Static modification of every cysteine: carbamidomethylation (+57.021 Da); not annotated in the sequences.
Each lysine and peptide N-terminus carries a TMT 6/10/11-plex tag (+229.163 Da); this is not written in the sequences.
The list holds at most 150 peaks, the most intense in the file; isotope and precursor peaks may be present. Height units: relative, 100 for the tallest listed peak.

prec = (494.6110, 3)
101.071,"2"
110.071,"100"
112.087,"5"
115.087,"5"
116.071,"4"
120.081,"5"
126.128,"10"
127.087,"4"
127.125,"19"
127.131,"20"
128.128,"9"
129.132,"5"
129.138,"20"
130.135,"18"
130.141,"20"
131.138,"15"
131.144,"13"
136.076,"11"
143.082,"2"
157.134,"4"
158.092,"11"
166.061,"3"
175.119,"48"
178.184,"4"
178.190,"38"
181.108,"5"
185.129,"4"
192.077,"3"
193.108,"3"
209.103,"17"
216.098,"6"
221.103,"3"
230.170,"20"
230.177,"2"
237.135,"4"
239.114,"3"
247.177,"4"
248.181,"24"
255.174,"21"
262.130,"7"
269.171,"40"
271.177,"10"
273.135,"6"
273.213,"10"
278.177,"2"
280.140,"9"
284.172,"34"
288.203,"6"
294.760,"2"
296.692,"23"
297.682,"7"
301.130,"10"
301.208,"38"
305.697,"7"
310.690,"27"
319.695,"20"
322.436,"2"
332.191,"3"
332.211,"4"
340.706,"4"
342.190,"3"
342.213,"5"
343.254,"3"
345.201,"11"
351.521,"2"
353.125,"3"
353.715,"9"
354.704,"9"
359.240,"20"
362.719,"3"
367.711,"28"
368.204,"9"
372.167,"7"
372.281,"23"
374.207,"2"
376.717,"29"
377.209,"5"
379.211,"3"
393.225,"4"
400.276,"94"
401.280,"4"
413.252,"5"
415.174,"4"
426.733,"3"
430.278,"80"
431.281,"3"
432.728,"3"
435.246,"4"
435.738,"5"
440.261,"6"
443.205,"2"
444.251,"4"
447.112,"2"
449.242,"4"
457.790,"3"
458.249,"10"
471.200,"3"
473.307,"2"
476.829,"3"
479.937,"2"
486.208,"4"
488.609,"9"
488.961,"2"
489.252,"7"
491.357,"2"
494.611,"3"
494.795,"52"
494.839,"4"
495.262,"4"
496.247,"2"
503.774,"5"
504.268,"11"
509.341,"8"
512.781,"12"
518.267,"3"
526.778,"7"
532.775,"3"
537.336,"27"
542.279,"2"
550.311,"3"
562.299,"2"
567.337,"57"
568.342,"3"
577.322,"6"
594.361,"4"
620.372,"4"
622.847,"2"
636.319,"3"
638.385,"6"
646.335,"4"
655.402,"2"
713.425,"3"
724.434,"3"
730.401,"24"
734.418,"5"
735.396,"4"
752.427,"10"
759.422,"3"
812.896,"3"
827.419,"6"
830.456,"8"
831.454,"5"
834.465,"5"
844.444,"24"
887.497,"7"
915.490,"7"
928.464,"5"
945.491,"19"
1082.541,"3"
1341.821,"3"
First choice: AVHTNYHAALR (prob. 99%)
Formula: C63[13C]4H105N20[15N]O17
Monoisotopic mass: 1480.8102 Da
Share of listed intensity explained: 74%
Cleavages seen: 10 of 10
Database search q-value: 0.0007
From protein: 4'-phosphopantetheine phosphatase (PANK4, Q9NVE7)
Protein positions: 729-739
Species: Homo sapiens
Order not fixed by the main ion series: none
Peak labels: immonium H (110.071); immonium R-NH3 (112.087); internal-AA-CO (115.087); reporter ion (126.128); reporter ion (127.125); reporter ion (127.131); reporter ion (128.128); reporter ion (129.132); reporter ion (129.138); reporter ion (130.135); reporter ion (130.141); reporter ion (131.138); reporter ion (131.144); immonium Y (136.076); internal-AA (143.082); internal-AL-CO (157.134); y1-NH3 (158.092); y1 (175.119); internal-HA-CO (181.108); internal-AL (185.129); internal-HA (209.103); internal-TN (216.098); internal-HT-H2O (221.103); cleaved tag (230.170); internal-VH (237.135); internal-HT (239.114); b3 2+ (269.171); y2-NH3 (271.177); internal-YH-CO (273.135); a1 (273.213); internal-HAA (280.140); y5 2+ (284.172); y2 (288.203); internal-YH (301.130); b1 (301.208); b4-H2O 2+ (310.690); b4 2+ (319.695); y3-NH3 (342.213); y3 (359.240); b5-H2O 2+ (367.711); b5-NH3 2+ (368.204); internal-YHA (372.167); a2 (372.281); b5 2+ (376.717); internal-HAAL (393.225); b2 (400.276); b2 isotope (401.280); y4-NH3 (413.252); internal-NYH (415.174); y4 (430.278); y4 isotope (431.281); internal-YHAA (443.205); b6-H2O 2+ (449.242); b6 2+ (458.249); internal-NYHA (486.208); precursor-H2O 3+ (488.609); precursor 3+ (494.611); a3 (509.341); b7-NH3 2+ (518.267); b7 2+ (526.778); y9-H2O 2+ (532.775); b3 (537.336); y5-NH3 (550.311); b8 2+ (562.299); y5 (567.337); y5 isotope (568.342); b4-H2O (620.372); b4 (638.385); a5 (724.434); y6 (730.401); b5-H2O (734.418); b5-NH3 (735.396); b5 (752.427); y7-NH3 (827.419); y7 (844.444); a6 (887.497); b6 (915.490); y8-NH3 (928.464); y8 (945.491); y9 (1082.541)

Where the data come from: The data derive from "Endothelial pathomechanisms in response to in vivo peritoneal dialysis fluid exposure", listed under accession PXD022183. Species: Homo sapiens. Digestion was done with trypsin. Instrument used: Q Exactive. Fragmentation used: HCD.